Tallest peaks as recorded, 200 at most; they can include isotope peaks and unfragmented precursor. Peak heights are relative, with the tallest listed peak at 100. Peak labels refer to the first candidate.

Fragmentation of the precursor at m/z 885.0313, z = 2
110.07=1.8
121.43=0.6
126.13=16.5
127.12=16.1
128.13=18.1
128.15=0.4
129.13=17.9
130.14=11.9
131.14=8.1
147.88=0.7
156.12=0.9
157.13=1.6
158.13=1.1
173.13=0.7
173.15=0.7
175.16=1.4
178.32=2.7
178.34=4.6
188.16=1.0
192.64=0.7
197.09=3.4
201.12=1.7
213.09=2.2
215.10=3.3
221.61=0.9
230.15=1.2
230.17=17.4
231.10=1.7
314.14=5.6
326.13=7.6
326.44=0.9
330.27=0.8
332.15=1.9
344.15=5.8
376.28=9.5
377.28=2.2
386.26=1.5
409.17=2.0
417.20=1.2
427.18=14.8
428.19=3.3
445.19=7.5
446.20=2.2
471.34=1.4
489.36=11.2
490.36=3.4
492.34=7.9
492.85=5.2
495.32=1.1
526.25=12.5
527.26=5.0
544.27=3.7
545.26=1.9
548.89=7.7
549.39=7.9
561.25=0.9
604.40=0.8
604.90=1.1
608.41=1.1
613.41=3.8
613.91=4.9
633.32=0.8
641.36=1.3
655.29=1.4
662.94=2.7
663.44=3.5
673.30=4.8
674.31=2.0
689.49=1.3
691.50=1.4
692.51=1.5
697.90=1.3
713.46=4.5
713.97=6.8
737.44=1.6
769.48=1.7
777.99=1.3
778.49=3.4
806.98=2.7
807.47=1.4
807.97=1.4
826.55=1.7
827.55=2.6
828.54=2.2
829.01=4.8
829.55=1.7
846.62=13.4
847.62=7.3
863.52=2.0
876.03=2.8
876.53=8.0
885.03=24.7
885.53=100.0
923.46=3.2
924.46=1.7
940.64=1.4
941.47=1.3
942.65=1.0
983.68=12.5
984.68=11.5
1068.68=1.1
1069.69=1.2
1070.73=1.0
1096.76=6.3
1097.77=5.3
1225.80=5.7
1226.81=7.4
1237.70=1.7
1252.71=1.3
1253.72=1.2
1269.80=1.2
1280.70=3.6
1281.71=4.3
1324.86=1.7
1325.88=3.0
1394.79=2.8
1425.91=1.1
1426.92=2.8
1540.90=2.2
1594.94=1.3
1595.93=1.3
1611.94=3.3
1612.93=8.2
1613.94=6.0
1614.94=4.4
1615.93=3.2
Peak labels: Imm-H = 110.07 | reporter ion = 126.13 | reporter ion = 127.12 | reporter ion = 128.13 | reporter ion = 129.13 | reporter ion = 130.14 | reporter ion = 131.14 | internal TV-CO = 173.13 | b2-H2O = 197.09 | internal TV = 201.12 | internal TE-H2O = 213.09 | b2 = 215.10 | tag ion = 230.17 | internal TE = 231.10 | internal TET-H2O = 314.14 | b3-H2O = 326.13 | internal TET = 332.15 | b3 = 344.15 | y1 = 376.28 | y1 M+1 = 377.28 | a4 = 417.20 | b4-H2O = 427.18 | b4-H2O M+1 = 428.19 | b4 = 445.19 | b4 M+1 = 446.20 | y2 = 489.36 | y2 M+1 = 490.36 | internal HK(+229.16) = 495.32 | b5-H2O = 526.25 | b5-H2O M+1 = 527.26 | b5 = 544.27 | b5 M+1 = 545.26 | y5^2 = 548.89 | y5^2 M+1 = 549.39 | y6-H2O^2 = 604.40 | y6-H2O^2 M+1 = 604.90 | y6^2 = 613.41 | y6^2 M+1 = 613.91 | y7^2 = 662.94 | y7^2 M+1 = 663.44 | b6 = 673.30 | b6 M+1 = 674.31 | y8^2 = 713.46 | y8^2 M+1 = 713.97 | y9^2 = 777.99 | y3 = 846.62 | y3 M+1 = 847.62 | p-H2O^2 = 876.03 | p^2 = 885.03 | b8 = 923.46 | b8 M+1 = 924.46 | y4 = 983.68 | y4 M+1 = 984.68 | y5 = 1096.76 | y5 M+1 = 1097.77 | y6 = 1225.80 | y6 M+1 = 1226.81 | a9 = 1252.71 | a9 M+1 = 1253.72 | b9 = 1280.70 | b9 M+1 = 1281.71 | y8 = 1425.91
Top hit: (+42.01)-ATETVELHK(+229.16)LK(+229.16) - 99%
PTMs: acetylation on the N-terminus, a TMT 6/10/11-plex tag on K9 and a TMT 6/10/11-plex tag on K11
Molecular formula: C74[13C]8H139N17[15N]2O23
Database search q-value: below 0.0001
Taxon: Homo sapiens
Residues whose order the peaks leave open: A1-T2

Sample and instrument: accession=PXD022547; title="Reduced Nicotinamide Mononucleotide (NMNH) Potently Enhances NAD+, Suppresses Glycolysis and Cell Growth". organism=Homo sapiens. Conditions of this sample: material: cultured cells. The proteins underwent trypsin digestion. The spectra come from Orbitrap Fusion Lumos, and fragmentation was by HCD.